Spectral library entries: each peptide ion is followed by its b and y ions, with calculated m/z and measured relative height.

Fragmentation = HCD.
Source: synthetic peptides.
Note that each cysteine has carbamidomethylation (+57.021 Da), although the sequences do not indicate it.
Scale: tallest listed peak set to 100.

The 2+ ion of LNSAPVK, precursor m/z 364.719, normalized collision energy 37
147.113:48 y1
228.134:8 b2
246.181:21 y2
343.234:100 y3
414.271:11 y4
501.303:13 y5
615.346:13 y6

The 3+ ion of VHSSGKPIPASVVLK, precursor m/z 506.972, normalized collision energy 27
147.113:11 y1
237.135:48 b2
260.197:7 y2
298.661:2 b6++
324.167:8 b3
347.188:12 b7++
357.231:48 y7++
359.265:4 y3
403.730:40 b8++
462.300:5 y9++
468.220:3 b5
487.775:1 b10++
545.366:3 y5
580.825:9 b12++
596.315:13 b6
598.374:5 y12++
616.403:7 y6
630.359:6 b13++
641.890:59 y13++
693.368:2 b7
710.420:5 y14++
713.456:100 y7
806.452:11 b8
826.540:2 y8
923.592:19 y9

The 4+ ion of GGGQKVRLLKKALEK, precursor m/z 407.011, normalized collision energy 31
115.050:34 b2
147.113:53 y1
172.072:8 b3
230.642:3 y4++
276.155:34 y2
294.689:29 y5++
300.130:8 b4
342.201:13 b7++
358.737:5 y6++
366.917:3 y9+++
389.256:95 b11+++
398.743:21 b8++
399.940:13 y10+++
412.935:24 b12+++
442.638:26 y11+++
450.630:18 b13+++
455.285:18 b9++
460.277:100 y4
485.324:5 y12+++
493.644:34 b14+++
504.331:74 y13+++
519.333:34 b10++
523.338:34 y14+++
583.380:11 b11++
588.372:24 y5
599.406:21 y10++
618.899:8 b12++
663.453:26 y11++
675.441:5 b13++
716.466:8 y6
909.563:11 b9

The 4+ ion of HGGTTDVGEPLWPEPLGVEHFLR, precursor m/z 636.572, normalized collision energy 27
175.119:3 y1
334.654:2 b7++
363.164:7 b8++
427.686:4 b9++
429.235:3 y7++
431.903:10 y11+++
435.271:2 y3
476.212:11 b10++
485.777:2 y8++
493.930:11 y12+++
534.303:53 y9++
563.975:43 y14+++
569.231:26 b6
572.330:4 y4
598.825:3 y10++
625.794:9 b12++
647.351:100 y11++
668.300:25 b7
701.373:4 y5
725.321:23 b8
740.391:62 y12++
796.933:4 y13++
800.441:2 y6
845.459:36 y14++
854.364:71 b9
857.463:11 y7
970.547:2 y8
1064.501:29 b11
1067.600:26 y9
1196.642:2 y10
1250.580:3 b12
1293.695:19 y11

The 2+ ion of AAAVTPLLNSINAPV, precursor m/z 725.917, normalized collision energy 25
143.081:1 b2
214.119:9 b3
215.139:100 y2
286.176:10 y3
313.187:8 b4
400.219:2 y4
414.235:14 b5
600.335:1 y6
624.372:3 b7
714.378:3 y7
737.456:6 b8
827.462:1 y8
851.499:2 b9
938.531:2 b10
1037.599:14 y10
1051.615:2 b11
1138.647:5 y11
1165.658:4 b12
1236.695:21 b13
1237.715:9 y12

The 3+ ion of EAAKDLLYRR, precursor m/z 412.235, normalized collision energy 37
175.119:52 y1
201.087:6 b2
247.645:3 y3++
272.124:5 b3
304.187:10 y4++
331.220:3 y2
360.729:100 y5++
418.243:74 y6++
482.290:55 y7++
494.283:10 y3
517.809:58 y8++
530.793:1 b9++
553.327:12 y9++
607.367:7 y4
720.452:5 y5
835.478:5 y6

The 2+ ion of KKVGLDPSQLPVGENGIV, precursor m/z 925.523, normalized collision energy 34
118.086:4 y1
231.170:9 y2
257.197:17 b2
356.266:13 b3
413.287:3 b4
477.274:3 b9++
526.371:25 b5
533.816:13 b10++
582.343:10 b11++
631.877:10 b12++
641.398:100 b6
660.388:6 b13++
724.909:12 b14++
781.930:6 b15++
784.420:49 y8
810.441:40 b16++
825.483:6 b8
866.983:10 b17++
897.504:7 y9
953.541:30 b9
1066.625:82 b10
1163.678:4 b11
1209.647:6 y12
1262.747:20 b12
1319.768:4 b13

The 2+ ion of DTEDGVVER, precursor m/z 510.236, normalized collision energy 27
175.119:10 y1
217.082:39 b2
304.162:17 y2
346.124:6 b3
402.198:3 y7++
403.230:57 y3
452.722:4 y8++
461.151:6 b4
502.298:12 y4
518.173:4 b5
559.320:64 y5
617.241:3 b6
674.347:100 y6
803.389:90 y7

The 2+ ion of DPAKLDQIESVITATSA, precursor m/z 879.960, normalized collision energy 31
177.087:55 y2
213.087:17 b2
278.135:68 y3
284.124:36 b3
349.172:14 y4
412.219:38 b4
441.240:10 b8++
450.219:33 y5
505.761:33 b9++
525.303:46 b5
549.277:57 b10++
563.304:18 y6
598.812:23 b11++
640.330:36 b6
655.354:17 b12++
705.877:40 b13++
768.389:41 b7
881.473:47 b8
1010.515:44 b9
1097.547:43 b10
1196.616:100 b11
1309.700:49 b12

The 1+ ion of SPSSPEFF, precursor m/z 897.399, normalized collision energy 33
166.086:12 y1
185.092:34 b2
272.124:15 b3
313.155:59 y2
359.156:24 b4
442.197:6 y3
456.209:5 b5
539.250:100 y4
585.251:23 b6
626.282:12 y5
732.320:9 b7
810.367:5 y7